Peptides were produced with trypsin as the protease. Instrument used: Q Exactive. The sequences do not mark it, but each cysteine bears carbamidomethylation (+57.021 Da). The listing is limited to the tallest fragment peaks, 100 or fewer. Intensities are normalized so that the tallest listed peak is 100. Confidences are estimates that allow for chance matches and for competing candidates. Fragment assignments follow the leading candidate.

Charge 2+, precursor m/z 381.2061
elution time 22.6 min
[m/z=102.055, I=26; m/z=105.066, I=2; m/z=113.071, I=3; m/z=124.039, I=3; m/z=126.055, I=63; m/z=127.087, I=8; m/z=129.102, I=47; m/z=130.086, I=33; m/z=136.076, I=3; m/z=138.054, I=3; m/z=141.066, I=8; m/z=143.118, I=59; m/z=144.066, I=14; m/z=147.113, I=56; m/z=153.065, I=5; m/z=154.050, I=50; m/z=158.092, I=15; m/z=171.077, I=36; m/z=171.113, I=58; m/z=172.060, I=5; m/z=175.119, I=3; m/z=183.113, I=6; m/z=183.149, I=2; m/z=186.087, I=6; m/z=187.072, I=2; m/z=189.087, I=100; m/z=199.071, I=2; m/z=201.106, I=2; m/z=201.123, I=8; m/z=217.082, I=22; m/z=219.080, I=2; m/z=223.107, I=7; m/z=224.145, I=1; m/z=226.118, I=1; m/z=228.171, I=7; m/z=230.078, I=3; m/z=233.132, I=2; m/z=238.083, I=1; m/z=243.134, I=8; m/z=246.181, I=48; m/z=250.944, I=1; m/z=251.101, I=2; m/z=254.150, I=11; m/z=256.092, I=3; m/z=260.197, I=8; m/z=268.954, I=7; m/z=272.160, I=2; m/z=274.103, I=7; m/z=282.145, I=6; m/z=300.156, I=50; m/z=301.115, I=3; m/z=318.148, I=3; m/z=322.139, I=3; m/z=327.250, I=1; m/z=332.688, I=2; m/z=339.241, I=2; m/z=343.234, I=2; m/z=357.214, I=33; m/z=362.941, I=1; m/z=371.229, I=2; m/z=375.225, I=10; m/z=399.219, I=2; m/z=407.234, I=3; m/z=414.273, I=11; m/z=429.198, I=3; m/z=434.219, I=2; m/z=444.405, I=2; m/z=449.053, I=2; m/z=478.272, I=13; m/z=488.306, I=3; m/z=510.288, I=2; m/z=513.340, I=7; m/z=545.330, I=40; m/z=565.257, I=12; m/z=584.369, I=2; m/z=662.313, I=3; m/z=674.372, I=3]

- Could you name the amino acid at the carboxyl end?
  K, lysine.

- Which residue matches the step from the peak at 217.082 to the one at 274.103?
  gap=57.021; residue=glycine (G); residue mass=57.021

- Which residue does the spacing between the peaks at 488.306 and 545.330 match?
  The residue mass of glycine (G) is 57.021, which matches the gap of 57.024.

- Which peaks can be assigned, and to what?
  147.113 (y1), 246.181 (y2), 375.225 (y3), 488.306 (y4), 545.330 (y5), 674.372 (y6), 217.082 (b2), 274.103 (b3), 129.102 (y1-H2O), 130.086 (y1-NH3), 228.171 (y2-H2O), 357.214 (y3-H2O), 199.071 (b2-H2O), 256.092 (b3-H2O), 189.087 (a2), 282.145 (internal EGI-H2O), 300.156 (internal EGI), 429.198 (internal EGIE), 102.055 (imm. E)

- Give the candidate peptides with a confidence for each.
  #1 SEGIEVK, probability 99%

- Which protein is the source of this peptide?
  AMP-binding enzyme (TPHV1_30059, A0A0B7GU23, Treponema phagedenis), residues 503 to 509; number of other genes with the same peptide: 1.

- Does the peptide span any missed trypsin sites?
  No site was missed.

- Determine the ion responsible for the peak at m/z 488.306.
  The ion at m/z 488.306 is y4, corresponding to the last 4 residues (IEVK), charge 1+.